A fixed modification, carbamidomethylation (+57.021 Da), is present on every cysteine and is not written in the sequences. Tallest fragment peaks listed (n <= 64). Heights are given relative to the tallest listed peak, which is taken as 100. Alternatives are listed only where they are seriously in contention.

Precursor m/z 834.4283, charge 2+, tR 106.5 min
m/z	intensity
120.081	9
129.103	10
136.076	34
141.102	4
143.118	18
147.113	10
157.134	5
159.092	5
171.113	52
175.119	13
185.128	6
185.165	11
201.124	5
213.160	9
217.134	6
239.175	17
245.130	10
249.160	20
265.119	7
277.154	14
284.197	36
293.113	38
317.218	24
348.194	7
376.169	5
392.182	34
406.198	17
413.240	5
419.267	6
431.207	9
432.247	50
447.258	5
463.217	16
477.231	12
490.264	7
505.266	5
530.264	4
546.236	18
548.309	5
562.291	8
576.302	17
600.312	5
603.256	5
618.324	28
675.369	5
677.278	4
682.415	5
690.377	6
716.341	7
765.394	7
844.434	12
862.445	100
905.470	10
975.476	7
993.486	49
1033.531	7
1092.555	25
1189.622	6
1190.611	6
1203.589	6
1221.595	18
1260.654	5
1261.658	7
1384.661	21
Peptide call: VAIYEVMPFWDGLK (secure)
Chemical formula: C81H118N16O20S | Monoisotopic mass: 1666.8429 Da | Matched intensity: 84% | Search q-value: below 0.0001 | Organism: Myxococcus xanthus | Precursor neutral mass: 1666.842 Da | Order not fixed by the main ion series: V1-A2, G12-L13
Explained peaks:
y7: 862.445
b2: 171.113
y4: 432.247
y8: 993.486
internal YE: 293.113
b3: 284.197
Y immonium: 136.076
internal YEV: 392.182
y5: 618.324
y9: 1092.555
y3: 317.218
y11: 1384.661
internal IY-CO: 249.160
internal PFWD: 546.236
y10: 1221.595
a2: 143.118
b5: 576.302
internal IYE: 406.198
internal IY: 277.154
internal AIYE: 477.231
y7-H2O: 844.434
y1-H2O: 129.103
internal PF: 245.130
y1: 147.113
F immonium: 120.081
internal PFW: 431.207
internal YE-CO: 265.119
internal PFWDGL: 716.341
y6: 765.394
internal AIY: 348.194
y8-H2O: 975.476
y10-H2O: 1203.589
a4: 419.267
internal AI: 185.128
internal PF-CO: 217.134
a5: 548.309
internal MPF: 376.169
internal IYEV: 505.266
b4: 447.258
internal AI-CO: 157.134
W immonium: 159.092
b6: 675.369
y5-H2O: 600.312
internal PFWDG: 603.256
Probably co-isolated: VLDGAILVLCSVAGVQSQSITVDR/3 at m/z 834.13, with y1 175.119, b2 213.160, y4 490.264, b7 682.415, y6 690.377, y8 905.470, y9 1033.531, y11 1189.622, y12 1260.654

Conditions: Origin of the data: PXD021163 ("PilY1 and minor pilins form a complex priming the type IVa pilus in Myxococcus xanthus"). organism=Myxococcus xanthus DK 1622. Proteins were subjected to digestion with trypsin. Instrument = Q Exactive.